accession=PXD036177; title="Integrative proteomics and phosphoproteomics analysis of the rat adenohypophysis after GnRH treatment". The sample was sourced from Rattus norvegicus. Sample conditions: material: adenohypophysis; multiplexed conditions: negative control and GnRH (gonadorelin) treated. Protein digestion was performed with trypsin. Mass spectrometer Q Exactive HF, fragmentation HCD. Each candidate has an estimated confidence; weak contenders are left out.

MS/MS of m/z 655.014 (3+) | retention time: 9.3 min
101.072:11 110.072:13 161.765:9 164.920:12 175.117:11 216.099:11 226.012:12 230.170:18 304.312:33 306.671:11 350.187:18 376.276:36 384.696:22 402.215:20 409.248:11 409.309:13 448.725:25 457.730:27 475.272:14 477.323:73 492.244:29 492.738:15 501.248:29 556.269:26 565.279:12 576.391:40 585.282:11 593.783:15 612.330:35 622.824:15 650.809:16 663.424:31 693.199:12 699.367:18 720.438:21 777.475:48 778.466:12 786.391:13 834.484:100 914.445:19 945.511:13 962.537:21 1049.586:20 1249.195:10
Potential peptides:
  (+229.16)-ASSHSSQSQGGGSVTK(+229.16), 0.99
PTMs: a TMT 6/10/11-plex tag on the N-terminus and a TMT 6/10/11-plex tag on K16 | Formula: C74[13C]8H137N23[15N]2O30 | Intensity explained: 83% | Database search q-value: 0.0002 | Precursor neutral mass: 1962.020 Da | Residues the ladder does not order: A1-S3
Identified fragments: 376.28 -> y1; 477.32 -> y2; 576.39 -> y3; 663.42 -> y4; 720.44 -> y5; 777.48 -> y6; 834.48 -> y7; 962.54 -> y8; 1049.59 -> y9; 475.27 -> b3; 612.33 -> b4; 306.67 -> b4(2+); 699.37 -> b5; 350.19 -> b5(2+); 786.39 -> b6; 914.45 -> b7; 457.73 -> b7(2+); 501.25 -> b8(2+); 565.28 -> b9(2+); 593.78 -> b10(2+); 650.81 -> b12(2+); 945.51 -> y8-NH3; 384.70 -> b6-H2O(2+); 448.73 -> b7-H2O(2+); 492.24 -> b8-H2O(2+); 492.74 -> b8-NH3(2+); 556.27 -> b9-H2O(2+); 585.28 -> b10-NH3(2+); 216.10 -> internal SQ; 101.07 -> immonium Q; 110.07 -> immonium H; 230.17 -> intact tag